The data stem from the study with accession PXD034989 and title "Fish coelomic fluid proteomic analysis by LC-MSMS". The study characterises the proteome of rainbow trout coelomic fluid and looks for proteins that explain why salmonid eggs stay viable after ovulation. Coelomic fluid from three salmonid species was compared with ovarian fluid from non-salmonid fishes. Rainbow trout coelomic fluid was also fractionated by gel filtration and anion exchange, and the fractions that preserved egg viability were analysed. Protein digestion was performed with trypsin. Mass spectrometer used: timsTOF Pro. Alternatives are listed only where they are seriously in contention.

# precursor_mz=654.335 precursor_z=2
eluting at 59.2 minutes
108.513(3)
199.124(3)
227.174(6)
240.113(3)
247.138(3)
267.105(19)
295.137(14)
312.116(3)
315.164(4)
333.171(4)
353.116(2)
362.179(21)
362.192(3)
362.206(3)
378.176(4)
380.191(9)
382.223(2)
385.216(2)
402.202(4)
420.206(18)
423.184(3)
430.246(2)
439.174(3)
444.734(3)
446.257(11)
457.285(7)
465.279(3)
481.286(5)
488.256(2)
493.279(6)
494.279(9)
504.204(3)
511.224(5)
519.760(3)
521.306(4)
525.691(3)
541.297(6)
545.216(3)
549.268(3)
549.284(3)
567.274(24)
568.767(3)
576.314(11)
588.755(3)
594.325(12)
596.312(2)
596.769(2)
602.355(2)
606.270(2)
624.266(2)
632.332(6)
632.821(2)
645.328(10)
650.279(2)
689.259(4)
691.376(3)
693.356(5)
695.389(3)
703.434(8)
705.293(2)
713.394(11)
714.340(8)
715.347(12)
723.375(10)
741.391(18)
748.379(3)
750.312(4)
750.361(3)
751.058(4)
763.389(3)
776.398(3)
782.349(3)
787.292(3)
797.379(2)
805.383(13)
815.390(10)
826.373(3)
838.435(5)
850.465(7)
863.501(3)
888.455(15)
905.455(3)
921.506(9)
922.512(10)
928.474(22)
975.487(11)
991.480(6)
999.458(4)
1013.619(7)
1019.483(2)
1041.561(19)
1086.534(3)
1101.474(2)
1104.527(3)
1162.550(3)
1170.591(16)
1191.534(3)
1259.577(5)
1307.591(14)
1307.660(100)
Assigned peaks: LL internal (227.174), b2+ (267.105), y3-H2O+ (315.164), y3+ (333.171), b3-H2O+ (362.179), b6-H2O++ (362.192), LTF internal (362.206), b3+ (380.191), y4-H2O+ (402.202), y4+ (420.206), b7++ (444.734), a4+ (465.279), b8++ (488.256), b4+ (493.279), y5-H2O+ (549.268), y5+ (567.274), b5-H2O+ (576.314), b5+ (594.325), parent-H2O++ (645.328), a6+ (713.394), y6+ (714.340), b6-H2O+ (723.375), b6+ (741.391), y7-H2O+ (797.379), y7+ (815.390), b7+ (888.455), y8+ (928.474), b8+ (975.487), y9+ (1041.561), b9-H2O+ (1086.534), b9+ (1104.527), y10+ (1170.591), parent+ (1307.660)
Hits: {"HELLTFFSEGK": "99%"}
Formula: C61H90N14O18
Monoisotopic mass: 1306.6558 Da
Explained intensity: 58%
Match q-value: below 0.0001